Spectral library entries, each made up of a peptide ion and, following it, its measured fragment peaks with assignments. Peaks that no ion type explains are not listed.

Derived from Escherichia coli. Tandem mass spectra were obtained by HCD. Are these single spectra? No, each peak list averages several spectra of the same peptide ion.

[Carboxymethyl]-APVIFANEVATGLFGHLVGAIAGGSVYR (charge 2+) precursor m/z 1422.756
950.515=1000[y10]  1846.017=684[y19]  709.369=631[y7]  1673.925=627[y17]  1846.998=598[y19 iso1]  1356.752=556[y14]  1049.586=548[y11]  1503.819=527[y15]  1774.982=519[y18]  638.332=461[y6]
1162.668=380[y12]  1946.074=363[y20 iso1]  1945.098=323[y20]  822.453=320[y8]  568.315=290[b5-H2O]  1299.727=287[y13]  2188.145=264[y22]  2406.250=225[y24]  639.349=212[b6-H2O]  2259.224=209[y23]
771.415=208[b7]  421.247=205[b4-H2O]  1152.618=165[b24-NH3 2+]  893.489=164[y9]  1895.023=156[b18]  2190.146=134[b22-NH3]  1616.885=134[y16]  1414.245=131[p-NH3 2+]  581.307=129[y5]  1251.673=126[y25-NH3 2+]
1413.770=118[p-H2O 2+]  338.185=113[y2]  882.446=113[b8-H2O]  310.216=108[internal PVI]  2074.096=105[y21]  343.166=100[internal NEV]  2136.177=100[b21]
Certainty: near certain

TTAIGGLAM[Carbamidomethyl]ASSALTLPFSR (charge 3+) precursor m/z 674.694
506.273=1000[y4]  185.094=869[b2-H2O]  256.130=756[b3-H2O]  991.570=554[y9]  203.104=493[b2]  175.109=450[a2]  720.408=424[y6]  175.122=325[y1]  619.362=253[y5]  274.142=245[b3]
1078.596=207[y10]  904.533=179[y8]
Certainty: near certain

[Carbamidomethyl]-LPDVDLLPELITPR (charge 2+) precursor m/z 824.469
143.119=1000[a1]  938.586=227[y8]  597.294=226[b5]  1166.686=218[y10]  427.186=211[internal PDVD]  213.089=192[internal PD]  1051.652=177[y9]  1477.844=171[y13]  540.271=153[internal PDVDL]  175.121=128[y1]
1380.767=128[y12]  1478.826=124[y13 iso1]  312.158=117[internal PDV]  653.356=105[internal PDVDLL]  199.182=104[internal LL-CO]  599.391=99[y5]  383.196=91[b3]  373.224=81[y3]  1265.746=79[y11]  227.178=73[internal LL]
272.172=67[y2]  171.114=61[b1]  240.173=50[a2]
Certainty: near certain